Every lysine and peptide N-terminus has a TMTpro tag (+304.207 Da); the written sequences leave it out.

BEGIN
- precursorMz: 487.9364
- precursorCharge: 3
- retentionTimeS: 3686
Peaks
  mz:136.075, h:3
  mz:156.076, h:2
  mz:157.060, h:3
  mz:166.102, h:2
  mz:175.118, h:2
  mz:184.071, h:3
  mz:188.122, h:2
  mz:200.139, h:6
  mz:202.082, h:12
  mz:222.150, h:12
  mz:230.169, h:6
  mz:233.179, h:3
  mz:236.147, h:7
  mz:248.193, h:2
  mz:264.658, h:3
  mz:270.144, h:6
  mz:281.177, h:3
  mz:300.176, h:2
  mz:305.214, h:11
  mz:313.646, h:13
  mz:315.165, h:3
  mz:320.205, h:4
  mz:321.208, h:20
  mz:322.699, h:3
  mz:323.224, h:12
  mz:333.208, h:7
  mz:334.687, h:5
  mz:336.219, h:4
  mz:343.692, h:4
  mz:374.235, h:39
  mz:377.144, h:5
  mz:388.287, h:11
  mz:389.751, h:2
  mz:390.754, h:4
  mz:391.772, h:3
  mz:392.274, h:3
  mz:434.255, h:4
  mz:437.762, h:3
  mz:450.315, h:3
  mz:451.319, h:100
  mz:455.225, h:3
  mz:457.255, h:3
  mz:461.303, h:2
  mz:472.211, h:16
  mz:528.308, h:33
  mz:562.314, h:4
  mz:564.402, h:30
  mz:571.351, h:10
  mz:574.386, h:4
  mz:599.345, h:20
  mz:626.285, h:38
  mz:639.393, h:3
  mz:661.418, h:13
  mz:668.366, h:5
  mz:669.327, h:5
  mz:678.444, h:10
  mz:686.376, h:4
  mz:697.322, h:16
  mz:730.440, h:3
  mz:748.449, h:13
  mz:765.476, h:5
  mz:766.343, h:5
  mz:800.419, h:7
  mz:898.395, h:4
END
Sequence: S[+79.9663]PGASNLK
Certainty: very high, 99%
Mods: phosphorylation on S1
Chemical formula: C48[13C]14H107N12[15N]4O21P
Monoisotopic mass: 1460.7885 Da
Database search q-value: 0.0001
Residues whose order the peaks leave open: P2-G3
Annotated peaks: 451.319 is y1 | 374.235 is y4-H2O(2+) | 626.285 is b3 | 528.308 is b3-H3PO4 | 564.402 is y2 | 599.345 is b4-H3PO4 | 697.322 is b4 | 472.211 is b1 | 661.418 is y3-NH3 | 748.449 is y4-NH3 | 202.082 is internal SN | 305.214 is intact tag | 678.444 is y3 | 800.419 is b6-H3PO4 | 765.476 is y4 | 669.327 is a4 | 766.343 is b5-H2O | 686.376 is b5-H3PO4 | 898.395 is b6 | 315.165 is internal SNL | 184.071 is internal SN-H2O

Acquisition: Sample conditions: fraction: 1. The proteins underwent trypsin digestion. Fragment ions were generated by HCD.